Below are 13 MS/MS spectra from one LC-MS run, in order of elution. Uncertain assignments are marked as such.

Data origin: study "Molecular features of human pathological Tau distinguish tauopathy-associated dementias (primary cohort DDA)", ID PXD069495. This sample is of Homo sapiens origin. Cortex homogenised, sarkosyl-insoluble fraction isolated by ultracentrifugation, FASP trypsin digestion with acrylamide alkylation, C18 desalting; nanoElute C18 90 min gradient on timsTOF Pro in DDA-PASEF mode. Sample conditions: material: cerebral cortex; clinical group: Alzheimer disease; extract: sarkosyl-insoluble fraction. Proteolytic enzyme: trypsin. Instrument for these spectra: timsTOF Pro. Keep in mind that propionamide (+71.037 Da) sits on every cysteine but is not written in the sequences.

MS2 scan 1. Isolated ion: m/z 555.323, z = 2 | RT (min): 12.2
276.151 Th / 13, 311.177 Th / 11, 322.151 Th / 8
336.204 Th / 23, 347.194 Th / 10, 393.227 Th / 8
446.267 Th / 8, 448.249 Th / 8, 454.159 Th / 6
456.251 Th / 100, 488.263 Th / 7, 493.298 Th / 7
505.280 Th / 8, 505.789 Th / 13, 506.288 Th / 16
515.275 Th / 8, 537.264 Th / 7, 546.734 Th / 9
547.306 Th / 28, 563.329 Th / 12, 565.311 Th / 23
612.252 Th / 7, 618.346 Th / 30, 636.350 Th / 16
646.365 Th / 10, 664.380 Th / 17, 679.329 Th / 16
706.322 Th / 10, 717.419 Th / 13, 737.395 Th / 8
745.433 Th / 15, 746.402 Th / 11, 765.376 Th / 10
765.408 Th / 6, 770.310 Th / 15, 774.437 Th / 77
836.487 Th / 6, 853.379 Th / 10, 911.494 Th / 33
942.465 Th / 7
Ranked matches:
  IHQLALTGEK, probability 85%
What each peak is:
276.151,y2
547.306,y5
563.329,b5
618.346,y6

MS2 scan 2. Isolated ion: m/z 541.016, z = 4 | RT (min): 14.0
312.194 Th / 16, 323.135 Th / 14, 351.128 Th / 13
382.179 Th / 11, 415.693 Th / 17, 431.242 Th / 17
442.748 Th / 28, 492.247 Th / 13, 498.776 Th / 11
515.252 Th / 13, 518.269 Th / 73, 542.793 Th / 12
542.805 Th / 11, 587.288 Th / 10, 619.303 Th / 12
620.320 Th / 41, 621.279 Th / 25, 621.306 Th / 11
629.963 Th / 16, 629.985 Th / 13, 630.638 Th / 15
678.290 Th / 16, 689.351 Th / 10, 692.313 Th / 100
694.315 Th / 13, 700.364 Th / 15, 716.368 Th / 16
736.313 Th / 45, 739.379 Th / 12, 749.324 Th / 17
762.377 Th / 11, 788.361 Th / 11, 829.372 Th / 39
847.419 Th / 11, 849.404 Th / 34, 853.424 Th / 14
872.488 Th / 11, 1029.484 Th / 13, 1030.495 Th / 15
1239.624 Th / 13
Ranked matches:
  QQQQTGNHPITVHCSAGAGR, probability 90%
What each peak is:
312.194,internal PIT
431.242,y5
515.252,y10 2+
518.269,y6
620.320,y12 2+
692.313,y7
829.372,y8
1029.484,y10
1030.495,y10 isotope
1239.624,y12

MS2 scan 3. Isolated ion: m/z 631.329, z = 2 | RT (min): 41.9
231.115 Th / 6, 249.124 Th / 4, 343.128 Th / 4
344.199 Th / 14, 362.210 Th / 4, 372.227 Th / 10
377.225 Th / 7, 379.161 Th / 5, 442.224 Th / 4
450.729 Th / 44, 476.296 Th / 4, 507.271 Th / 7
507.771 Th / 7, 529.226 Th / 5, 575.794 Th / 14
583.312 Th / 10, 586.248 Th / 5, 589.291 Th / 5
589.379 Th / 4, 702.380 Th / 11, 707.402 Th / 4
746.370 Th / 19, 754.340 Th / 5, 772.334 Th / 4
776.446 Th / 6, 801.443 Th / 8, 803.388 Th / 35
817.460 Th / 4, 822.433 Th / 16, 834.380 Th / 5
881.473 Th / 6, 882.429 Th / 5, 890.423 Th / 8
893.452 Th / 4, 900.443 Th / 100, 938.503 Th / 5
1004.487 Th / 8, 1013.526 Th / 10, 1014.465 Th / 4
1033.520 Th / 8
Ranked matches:
  FTLPGSGTEGPAK, probability 90%
What each peak is:
231.115,b2-H2O
249.124,b2
344.199,b3-H2O
362.210,b3
372.227,y4
450.729,y10 2+
507.271,y11 2+
507.771,y11 2+ isotope
529.226,internal PGSGTE
746.370,y8
803.388,y9
882.429,y10-H2O
890.423,b9
900.443,y10
1013.526,y11

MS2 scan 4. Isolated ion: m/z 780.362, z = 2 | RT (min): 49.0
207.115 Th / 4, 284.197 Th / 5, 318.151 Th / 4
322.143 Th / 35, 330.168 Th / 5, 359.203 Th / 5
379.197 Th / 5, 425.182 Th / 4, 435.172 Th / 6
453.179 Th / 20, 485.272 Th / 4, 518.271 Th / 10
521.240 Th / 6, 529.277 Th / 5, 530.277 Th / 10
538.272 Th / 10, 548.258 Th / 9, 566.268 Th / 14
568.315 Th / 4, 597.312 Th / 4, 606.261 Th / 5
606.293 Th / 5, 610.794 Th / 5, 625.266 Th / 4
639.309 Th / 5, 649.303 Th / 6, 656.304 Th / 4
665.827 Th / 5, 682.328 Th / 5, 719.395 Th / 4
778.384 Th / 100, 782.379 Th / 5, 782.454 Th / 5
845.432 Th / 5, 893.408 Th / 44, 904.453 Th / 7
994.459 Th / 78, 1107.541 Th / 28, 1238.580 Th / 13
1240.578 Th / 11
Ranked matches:
  SAYMLTDPYGSQAR, probability 90%
What each peak is:
322.143,b3
330.168,internal LTD
425.182,a4
435.172,b4-H2O
453.179,b4
518.271,y5
538.272,a5
548.258,b5-H2O
566.268,b5
610.794,y11-H2O 2+
649.303,b6-H2O
778.384,y7
893.408,y8
994.459,y9
1107.541,y10
1238.580,y11

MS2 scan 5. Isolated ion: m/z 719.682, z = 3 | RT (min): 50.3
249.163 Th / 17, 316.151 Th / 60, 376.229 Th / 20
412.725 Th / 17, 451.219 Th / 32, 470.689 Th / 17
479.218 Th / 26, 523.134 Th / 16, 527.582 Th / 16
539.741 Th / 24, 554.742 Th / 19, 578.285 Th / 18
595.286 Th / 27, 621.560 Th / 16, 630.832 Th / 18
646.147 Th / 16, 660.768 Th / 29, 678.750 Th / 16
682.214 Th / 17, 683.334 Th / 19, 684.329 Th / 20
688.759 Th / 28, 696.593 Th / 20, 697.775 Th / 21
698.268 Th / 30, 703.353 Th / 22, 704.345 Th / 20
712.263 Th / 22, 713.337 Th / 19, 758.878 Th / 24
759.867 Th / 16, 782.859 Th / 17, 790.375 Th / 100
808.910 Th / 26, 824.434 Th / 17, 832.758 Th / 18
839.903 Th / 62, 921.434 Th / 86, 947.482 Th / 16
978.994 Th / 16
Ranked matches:
  SDIYVCM(ox)ISYAHNVAAQGK, probability 90%
What each peak is:
316.151,b3
412.725,y8 2+
451.219,a4
479.218,b4
578.285,b5
703.353,y13 2+
790.375,y14 2+
824.434,y8
839.903,y15 2+
921.434,y16 2+

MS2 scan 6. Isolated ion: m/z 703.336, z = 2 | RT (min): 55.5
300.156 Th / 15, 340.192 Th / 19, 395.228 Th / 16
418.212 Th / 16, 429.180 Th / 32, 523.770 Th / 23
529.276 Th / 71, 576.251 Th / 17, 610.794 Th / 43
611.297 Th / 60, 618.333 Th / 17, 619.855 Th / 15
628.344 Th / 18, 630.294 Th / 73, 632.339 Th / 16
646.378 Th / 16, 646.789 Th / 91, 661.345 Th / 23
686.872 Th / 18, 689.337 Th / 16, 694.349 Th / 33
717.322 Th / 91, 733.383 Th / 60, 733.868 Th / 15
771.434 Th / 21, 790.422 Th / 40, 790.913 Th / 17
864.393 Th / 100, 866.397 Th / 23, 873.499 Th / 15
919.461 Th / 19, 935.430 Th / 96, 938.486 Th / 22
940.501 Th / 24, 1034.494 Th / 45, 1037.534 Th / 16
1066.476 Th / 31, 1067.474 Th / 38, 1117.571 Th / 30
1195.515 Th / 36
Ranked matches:
  LPEMAFSPDCPK, probability 99%
What each peak is:
340.192,b3
418.212,y3
429.180,internal PEMA
576.251,internal PEMAF
630.294,y5
646.789,y11 2+
661.345,a6
689.337,b6
717.322,y6
864.393,y7
935.430,y8
1066.476,y9
1067.474,y9 isotope
1195.515,y10

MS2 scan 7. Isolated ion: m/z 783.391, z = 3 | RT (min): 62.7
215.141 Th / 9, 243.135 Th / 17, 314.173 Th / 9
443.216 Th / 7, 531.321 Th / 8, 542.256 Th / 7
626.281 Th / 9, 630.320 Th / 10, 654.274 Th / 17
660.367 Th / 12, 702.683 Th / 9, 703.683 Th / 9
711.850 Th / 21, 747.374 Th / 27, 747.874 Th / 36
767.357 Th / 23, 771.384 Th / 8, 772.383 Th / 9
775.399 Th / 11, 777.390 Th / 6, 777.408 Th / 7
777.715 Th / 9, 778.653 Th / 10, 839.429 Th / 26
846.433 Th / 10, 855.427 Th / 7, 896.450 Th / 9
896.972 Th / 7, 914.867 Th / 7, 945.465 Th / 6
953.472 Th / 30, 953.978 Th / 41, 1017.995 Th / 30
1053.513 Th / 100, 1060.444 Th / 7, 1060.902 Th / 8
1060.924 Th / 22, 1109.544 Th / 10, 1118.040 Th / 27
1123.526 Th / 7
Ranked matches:
  LEAENNLAAYRQEADEATLAR, probability 99%
What each peak is:
215.141,a2
243.135,b2
314.173,b3
443.216,b4
531.321,y5
630.320,y11 2+
654.274,b6-NH3
660.367,y6
702.683,y19 3+
711.850,y12 2+
747.374,y13 2+
747.874,y13 2+ isotope
767.357,b7-NH3
775.399,y7
777.390,parent-H2O 3+
777.715,parent-NH3 3+
839.429,y15 2+
846.433,y8
855.427,b8
896.450,y16 2+
953.472,y17 2+
953.978,y17 2+ isotope
1017.995,y18 2+
1053.513,y19 2+
1118.040,y20 2+

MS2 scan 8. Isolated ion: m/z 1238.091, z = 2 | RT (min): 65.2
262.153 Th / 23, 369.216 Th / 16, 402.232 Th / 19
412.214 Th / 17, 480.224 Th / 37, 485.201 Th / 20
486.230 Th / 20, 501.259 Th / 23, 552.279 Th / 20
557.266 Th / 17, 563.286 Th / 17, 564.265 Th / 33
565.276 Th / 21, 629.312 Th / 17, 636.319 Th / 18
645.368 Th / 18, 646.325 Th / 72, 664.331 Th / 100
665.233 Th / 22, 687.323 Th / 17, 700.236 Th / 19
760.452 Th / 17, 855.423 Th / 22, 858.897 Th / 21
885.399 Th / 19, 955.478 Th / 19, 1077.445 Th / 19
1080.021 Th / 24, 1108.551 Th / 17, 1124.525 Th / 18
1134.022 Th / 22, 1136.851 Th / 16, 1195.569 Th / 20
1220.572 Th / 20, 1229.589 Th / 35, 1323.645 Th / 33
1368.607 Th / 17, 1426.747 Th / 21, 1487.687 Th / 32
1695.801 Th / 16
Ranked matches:
  STGALYAPEVYGASGPGYGISQSSR, probability 90%
What each peak is:
262.153,y2
412.214,b5-H2O
564.265,y5
646.325,b7-H2O
664.331,b7
1080.021,y21 2+
1108.551,y11
1195.569,y12
1229.589,parent-NH3 2+
1323.645,y14

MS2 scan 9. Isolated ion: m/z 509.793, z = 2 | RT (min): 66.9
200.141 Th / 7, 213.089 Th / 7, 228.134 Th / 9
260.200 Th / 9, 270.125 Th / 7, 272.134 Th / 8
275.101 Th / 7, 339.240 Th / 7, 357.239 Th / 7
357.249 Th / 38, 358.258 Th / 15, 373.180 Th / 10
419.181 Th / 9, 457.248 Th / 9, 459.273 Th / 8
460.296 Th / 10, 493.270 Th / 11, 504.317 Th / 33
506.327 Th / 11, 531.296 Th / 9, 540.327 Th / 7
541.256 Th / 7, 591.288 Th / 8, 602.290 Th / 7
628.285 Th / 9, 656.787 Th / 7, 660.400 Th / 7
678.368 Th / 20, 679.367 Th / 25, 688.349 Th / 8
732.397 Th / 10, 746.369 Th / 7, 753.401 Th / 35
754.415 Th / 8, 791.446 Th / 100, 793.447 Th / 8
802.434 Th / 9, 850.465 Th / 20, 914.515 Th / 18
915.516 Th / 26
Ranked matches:
  NILCFPIK, probability 99%
What each peak is:
200.141,a2
228.134,b2
260.200,y2
339.240,y3-H2O
357.249,y3
504.317,y4
678.368,y5
791.446,y6

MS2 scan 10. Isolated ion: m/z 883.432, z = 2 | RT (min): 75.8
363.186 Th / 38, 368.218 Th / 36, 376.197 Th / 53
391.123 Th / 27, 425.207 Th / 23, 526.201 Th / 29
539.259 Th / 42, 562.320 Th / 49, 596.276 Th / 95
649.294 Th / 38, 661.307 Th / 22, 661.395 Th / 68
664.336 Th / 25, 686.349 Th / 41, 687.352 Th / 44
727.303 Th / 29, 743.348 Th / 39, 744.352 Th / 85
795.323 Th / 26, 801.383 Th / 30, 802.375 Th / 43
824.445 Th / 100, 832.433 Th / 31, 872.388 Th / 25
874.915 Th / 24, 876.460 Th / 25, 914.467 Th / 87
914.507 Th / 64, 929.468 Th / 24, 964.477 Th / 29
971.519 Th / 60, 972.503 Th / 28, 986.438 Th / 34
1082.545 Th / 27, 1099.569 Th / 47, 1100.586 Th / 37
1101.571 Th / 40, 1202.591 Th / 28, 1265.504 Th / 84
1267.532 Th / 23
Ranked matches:
  YTDCLQFYVNSTLK, probability 90%
What each peak is:
562.320,y5
661.395,y6
795.323,b6
824.445,y7
874.915,parent-NH3 2+
971.519,y8
1082.545,y9-NH3
1099.569,y9
Apparently also in the isolation window: LISWYDNEFGYSNR [z=2] - y4 539.259, y5 596.276, y6 743.348, y7 872.388

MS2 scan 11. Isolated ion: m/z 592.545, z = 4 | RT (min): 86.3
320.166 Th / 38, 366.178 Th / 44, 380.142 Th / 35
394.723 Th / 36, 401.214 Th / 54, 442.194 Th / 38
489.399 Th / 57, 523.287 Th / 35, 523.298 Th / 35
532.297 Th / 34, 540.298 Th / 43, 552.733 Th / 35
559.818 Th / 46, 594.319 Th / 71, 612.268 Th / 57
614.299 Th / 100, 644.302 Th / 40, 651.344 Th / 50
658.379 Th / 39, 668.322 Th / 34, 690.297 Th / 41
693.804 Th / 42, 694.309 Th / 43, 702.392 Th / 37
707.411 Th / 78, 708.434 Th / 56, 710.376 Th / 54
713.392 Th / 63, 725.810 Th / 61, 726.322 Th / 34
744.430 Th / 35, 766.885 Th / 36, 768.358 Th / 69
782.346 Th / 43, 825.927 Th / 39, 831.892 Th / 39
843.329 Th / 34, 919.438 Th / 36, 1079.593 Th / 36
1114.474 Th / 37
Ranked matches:
  KGDTFSCM(ox)VGHEALPLAFTQK, probability 90%
What each peak is:
523.287,y4
594.319,y5
690.297,b12 2+
707.411,y6
725.810,b13 2+
782.346,b14 2+

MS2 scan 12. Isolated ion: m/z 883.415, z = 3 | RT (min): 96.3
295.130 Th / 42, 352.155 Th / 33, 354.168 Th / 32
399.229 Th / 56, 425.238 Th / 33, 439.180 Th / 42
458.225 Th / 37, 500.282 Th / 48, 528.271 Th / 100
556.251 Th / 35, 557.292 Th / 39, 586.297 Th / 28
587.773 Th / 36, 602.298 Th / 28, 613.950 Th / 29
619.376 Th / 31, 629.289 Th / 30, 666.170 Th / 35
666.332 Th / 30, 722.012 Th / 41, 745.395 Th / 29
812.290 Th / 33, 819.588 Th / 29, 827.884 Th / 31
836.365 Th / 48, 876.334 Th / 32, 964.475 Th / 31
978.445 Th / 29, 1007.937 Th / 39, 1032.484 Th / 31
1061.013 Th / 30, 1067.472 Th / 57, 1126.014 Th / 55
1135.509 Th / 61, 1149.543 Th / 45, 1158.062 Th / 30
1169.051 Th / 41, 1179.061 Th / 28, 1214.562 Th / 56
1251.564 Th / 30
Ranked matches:
  GVEIEGPLSTETNWDIAHM(ox)ISGFE, probability 90%
What each peak is:
295.130,y2
352.155,y3
399.229,b4
439.180,y4
528.271,b5
836.365,y7
1032.484,y18 2+
1135.509,y10
1169.051,b22-NH3 2+

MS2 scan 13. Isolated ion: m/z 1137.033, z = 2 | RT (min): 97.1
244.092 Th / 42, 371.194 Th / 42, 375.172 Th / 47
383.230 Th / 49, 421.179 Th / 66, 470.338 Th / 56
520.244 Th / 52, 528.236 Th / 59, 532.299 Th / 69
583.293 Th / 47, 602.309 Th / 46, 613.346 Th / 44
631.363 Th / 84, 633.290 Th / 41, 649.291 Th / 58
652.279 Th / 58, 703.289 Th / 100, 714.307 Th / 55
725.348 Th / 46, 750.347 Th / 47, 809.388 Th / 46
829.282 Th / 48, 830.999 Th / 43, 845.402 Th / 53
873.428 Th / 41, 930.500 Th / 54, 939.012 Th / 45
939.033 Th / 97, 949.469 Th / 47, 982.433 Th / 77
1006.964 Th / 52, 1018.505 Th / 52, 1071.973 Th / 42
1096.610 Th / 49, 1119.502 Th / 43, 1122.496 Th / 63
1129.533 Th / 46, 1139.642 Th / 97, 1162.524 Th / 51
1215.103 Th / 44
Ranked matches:
  EYQVETIVDTLCTNMLSDK, probability 60%
What each peak is:
421.179,b3
520.244,b4
649.291,b5
845.402,b7-H2O
982.433,y8